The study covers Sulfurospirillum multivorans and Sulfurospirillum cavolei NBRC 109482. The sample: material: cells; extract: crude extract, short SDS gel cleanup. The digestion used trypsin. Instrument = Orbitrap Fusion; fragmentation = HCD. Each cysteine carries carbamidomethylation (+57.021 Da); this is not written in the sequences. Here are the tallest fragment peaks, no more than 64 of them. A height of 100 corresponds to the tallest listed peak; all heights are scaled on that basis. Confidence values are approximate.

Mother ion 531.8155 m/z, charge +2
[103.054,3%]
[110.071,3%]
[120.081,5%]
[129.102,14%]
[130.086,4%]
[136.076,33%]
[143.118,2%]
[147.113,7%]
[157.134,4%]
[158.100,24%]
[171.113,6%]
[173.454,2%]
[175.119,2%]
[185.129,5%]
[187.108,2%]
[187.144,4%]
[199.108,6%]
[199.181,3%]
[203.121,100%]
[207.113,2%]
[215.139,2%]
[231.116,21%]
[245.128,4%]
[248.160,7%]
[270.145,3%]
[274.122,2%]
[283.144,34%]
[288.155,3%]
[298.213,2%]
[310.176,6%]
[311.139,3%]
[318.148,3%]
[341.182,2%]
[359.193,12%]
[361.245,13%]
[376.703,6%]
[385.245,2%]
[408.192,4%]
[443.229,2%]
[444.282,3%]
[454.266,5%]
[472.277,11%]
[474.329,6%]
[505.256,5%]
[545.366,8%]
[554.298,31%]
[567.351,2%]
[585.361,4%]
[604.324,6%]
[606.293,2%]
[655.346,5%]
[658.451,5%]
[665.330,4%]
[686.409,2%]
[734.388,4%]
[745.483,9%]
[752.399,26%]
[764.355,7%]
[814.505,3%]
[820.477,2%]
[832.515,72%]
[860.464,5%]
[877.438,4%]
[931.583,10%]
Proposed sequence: MVSSLAILTK - very high
Cleavages seen: 9 of 9; Observed mass: 1061.616 Da; Residues whose order the peaks leave open: none
Assignments:
129.102 y1-H2O
130.086 y1-NH3
147.113 y1
157.134 int. LA-CO
185.129 int. LA
187.108 int. VS
187.144 int. LT-CO
203.121 a2
215.139 int. LT
231.116 b2
248.160 y2
270.145 int. SSL-H2O
288.155 int. SSL
298.213 int. LAI
318.148 b3
359.193 int. SSLA
361.245 y3
385.245 int. SLAI
474.329 y4
545.366 y5
658.451 y6
745.483 y7
814.505 y8-H2O
832.515 y8
931.583 y9
Another precursor seems to contribute: FYPTPFYK (2+, m/z 531.77): y2 310.176, b2 311.139, b3 408.192, y4 554.298, b5 606.293, y5 655.346, y6 752.399